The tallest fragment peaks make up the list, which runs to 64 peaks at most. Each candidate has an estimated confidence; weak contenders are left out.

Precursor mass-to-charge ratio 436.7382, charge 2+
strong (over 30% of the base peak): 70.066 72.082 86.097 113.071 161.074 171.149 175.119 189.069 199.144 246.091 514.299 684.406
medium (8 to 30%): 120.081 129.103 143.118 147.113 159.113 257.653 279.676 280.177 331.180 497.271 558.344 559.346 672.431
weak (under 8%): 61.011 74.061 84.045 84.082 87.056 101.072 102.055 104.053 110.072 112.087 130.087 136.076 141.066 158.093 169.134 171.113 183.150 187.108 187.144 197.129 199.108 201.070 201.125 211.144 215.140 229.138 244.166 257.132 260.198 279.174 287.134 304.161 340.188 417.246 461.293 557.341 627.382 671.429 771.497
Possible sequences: {"GMGLPLER": "99%"}
Precursor error: +3.7 ppm; Share of listed intensity explained: 53%; Backbone bonds with an ion: 6 of 7; Measured neutral mass: 871.462 Da
Peak annotations:
ion	m/z
imm(P)	70.066
imm(E-H2O)	84.045
imm(L/I)	86.097
imm(E)	102.055
imm(M)	104.053
imm(R-NH3)	112.087
GL-CO internal	143.118
y1-NH3+	158.093
a2+	161.074
GL internal	171.113
y1+	175.119
LP-CO internal	183.150
b2+	189.069
LP internal	211.144
b3+	246.091
y4++	257.653
y2-NH3+	287.134
y2+	304.161
PLE internal	340.188
y3+	417.246
y4-NH3+	497.271
y4+	514.299
y5+	627.382
y6+	684.406

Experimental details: Digestion: trypsin. MS2 fragmentation method: HCD.